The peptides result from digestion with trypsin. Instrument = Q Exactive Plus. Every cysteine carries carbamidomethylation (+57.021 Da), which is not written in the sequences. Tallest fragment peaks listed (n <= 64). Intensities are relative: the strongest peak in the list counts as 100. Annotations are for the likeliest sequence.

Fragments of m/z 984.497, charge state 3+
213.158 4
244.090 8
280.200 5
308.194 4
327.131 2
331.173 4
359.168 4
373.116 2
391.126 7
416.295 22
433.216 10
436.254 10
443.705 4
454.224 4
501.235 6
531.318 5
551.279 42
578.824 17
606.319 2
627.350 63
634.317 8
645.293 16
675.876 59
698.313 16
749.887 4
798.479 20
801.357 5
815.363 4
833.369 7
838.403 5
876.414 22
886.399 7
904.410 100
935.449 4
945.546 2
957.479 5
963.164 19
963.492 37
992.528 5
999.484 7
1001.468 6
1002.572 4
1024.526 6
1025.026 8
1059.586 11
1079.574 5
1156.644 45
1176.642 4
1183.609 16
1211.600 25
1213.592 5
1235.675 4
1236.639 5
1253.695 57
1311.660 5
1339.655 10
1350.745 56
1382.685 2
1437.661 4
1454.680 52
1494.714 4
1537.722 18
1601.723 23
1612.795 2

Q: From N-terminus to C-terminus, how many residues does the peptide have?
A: 27 residues in total.

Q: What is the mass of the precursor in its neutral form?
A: 2950.469 Da. Working: subtract the proton mass 1.00728 from the m/z, then multiply by 3.

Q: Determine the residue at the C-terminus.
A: That is arginine (R).

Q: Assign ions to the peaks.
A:
  244.090 QD internal
  308.194 PPI internal
  359.168 PGGF internal
  391.126 QDM[+15.9949] internal
  416.295 y3
  433.216 b3
  436.254 PPIQ internal
  443.705 b8-18(2+)
  454.224 PIQD internal
  501.235 b9(2+)
  531.318 y4
  551.279 PPIQD internal
  578.824 y11(2+)
  627.350 y12(2+)
  645.293 b5
  675.876 y13(2+)
  698.313 PPIQDM[+15.9949] internal
  798.479 y7
  801.357 b14(2+)
  815.363 b7-18
  833.369 b7
  876.414 a8
  886.399 b8-18
  904.410 b8
  945.546 y8
  992.528 y19-64(2+)
  1001.468 b9
  1002.572 y9
  1024.526 y19(2+)
  1025.026 y19(2+)+i
  1059.586 y10
  1156.644 y11
  1183.609 a11
  1211.600 b11
  1235.675 y12-18
  1253.695 y12
  1311.660 a12
  1339.655 b12
  1350.745 y13
  1437.661 b13-17
  1454.680 b13
  1537.722 b14-64
  1601.723 b14
  1612.795 y15

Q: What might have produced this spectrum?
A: [+42.0106]-SFRPDTSAPPIQDM[+15.9949]PPPGGFPAVDLKR - very strong, 99%

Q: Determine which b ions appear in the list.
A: b3, b5, b7, b8, b9, b11, b12, b13 and b14.

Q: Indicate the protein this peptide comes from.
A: NADH dehydrogenase [ubiquinone] 1 alpha subcomplex subunit 13 (PHATRDRAFT_28620, B7G3W2), residues 2 to 28.

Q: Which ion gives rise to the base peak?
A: The ion at m/z 904.410 is b8, corresponding to the first 8 residues (SFRPDTSA), charge 1+.